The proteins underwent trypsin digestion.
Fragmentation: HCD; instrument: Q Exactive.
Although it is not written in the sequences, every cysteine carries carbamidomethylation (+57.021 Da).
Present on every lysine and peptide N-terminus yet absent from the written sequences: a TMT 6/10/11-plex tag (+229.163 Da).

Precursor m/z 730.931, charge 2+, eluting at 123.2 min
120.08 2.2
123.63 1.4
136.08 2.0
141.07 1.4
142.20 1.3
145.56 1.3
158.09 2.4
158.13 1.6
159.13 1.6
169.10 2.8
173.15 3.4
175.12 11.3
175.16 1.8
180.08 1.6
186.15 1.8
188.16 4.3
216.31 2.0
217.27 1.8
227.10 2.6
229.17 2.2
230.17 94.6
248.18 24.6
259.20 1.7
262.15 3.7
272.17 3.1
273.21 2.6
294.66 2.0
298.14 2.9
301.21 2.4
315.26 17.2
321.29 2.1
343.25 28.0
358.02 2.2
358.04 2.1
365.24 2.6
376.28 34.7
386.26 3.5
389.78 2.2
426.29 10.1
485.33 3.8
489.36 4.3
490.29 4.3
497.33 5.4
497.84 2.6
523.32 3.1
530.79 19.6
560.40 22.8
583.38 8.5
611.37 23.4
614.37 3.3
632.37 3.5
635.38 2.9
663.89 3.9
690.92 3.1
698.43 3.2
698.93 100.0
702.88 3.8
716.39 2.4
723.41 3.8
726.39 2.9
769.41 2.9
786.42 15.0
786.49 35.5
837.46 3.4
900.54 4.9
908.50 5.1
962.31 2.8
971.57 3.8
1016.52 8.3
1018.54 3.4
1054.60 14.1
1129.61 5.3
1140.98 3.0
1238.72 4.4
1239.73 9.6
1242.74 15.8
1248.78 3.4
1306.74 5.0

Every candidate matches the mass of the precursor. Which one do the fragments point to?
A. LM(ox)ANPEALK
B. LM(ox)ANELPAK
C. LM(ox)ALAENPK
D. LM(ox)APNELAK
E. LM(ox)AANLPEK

Option A, LM(ox)ANPEALK. Number of matched b and y ions: 8 for A, 6 for B, 5 for C, 6 for D and 6 for E.

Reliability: very high, 99%
Labelled peaks: 230.17 (tag ion) | 298.14 (internal PEA) | 315.26 (a1) | 343.25 (b1) | 376.28 (y1) | 426.29 (b2-CH4SO) | 489.36 (y2) | 490.29 (b2) | 497.33 (b3-CH4SO) | 560.40 (y3) | 611.37 (b4-CH4SO) | 698.93 (parent-CH4SO(2+)) | 786.49 (y5) | 900.54 (y6) | 908.50 (b7-CH4SO) | 971.57 (y7) | 1054.60 (y8-CH4SO)